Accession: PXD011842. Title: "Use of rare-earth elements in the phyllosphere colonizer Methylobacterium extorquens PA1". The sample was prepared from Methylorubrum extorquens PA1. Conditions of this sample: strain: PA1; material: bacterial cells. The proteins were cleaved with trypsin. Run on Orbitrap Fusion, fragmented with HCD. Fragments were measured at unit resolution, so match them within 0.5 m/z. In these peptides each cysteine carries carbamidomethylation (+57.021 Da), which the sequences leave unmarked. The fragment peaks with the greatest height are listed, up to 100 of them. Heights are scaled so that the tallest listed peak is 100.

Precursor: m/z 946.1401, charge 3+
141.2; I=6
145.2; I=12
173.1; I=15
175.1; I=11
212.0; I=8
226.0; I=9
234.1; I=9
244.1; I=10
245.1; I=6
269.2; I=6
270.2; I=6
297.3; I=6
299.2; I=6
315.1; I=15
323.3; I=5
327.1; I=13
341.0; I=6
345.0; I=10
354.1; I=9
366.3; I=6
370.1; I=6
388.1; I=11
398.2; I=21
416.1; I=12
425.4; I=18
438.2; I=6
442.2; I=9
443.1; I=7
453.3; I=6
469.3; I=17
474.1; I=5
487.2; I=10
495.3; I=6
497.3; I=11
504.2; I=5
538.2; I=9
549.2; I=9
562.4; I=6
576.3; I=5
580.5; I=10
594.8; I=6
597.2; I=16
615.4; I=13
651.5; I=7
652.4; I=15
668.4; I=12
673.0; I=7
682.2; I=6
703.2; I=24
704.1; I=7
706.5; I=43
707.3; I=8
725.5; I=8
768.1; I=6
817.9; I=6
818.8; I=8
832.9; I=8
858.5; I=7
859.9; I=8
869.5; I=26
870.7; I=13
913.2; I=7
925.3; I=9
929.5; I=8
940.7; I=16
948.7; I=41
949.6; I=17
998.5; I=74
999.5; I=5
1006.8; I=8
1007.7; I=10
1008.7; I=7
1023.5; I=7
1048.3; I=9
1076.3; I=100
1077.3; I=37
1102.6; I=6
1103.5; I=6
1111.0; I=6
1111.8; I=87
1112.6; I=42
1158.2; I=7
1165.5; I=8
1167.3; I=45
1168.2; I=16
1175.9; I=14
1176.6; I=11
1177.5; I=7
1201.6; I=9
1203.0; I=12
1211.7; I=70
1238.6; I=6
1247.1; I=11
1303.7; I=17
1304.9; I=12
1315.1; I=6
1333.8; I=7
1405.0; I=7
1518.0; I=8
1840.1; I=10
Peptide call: TAGDAAQAGVVCTTETPSLHYPAIIHR
Assignment confidence: 99%
Monoisotopic mass: 2835.3974 Da
Precursor mass error: +0.4 ppm
Share of listed intensity explained: 40%
Cleavages seen: 14 of 26
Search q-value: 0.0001
Neutral mass: 2835.398 Da
Stretches of unproven order: T1-A2, G3-D4, G9-V11, C12-T13, T14-E15, P17-H20, P22-I24, I25-H26
Annotation:
  1076.3 y19^2+
  1111.8 y20^2+
  706.5 y6
  948.7 y16^2+
  869.5 y7
  703.2 y12^2+
  398.2 b5-H2O
  425.4 y3
  1303.7 y11
  469.3 b6-H2O
  652.4 b14^2+ or y11^2+
  173.1 b2
  1175.9 y21^2+
  615.4 b7
  870.7 y7 iso1
  416.1 b5
  668.4 b8-H2O
  145.2 a2
  1304.9 y11 iso1
  1247.1 y23^2+
  175.1 y1
  487.2 b6
  707.3 y6 iso1
  817.9 y14^2+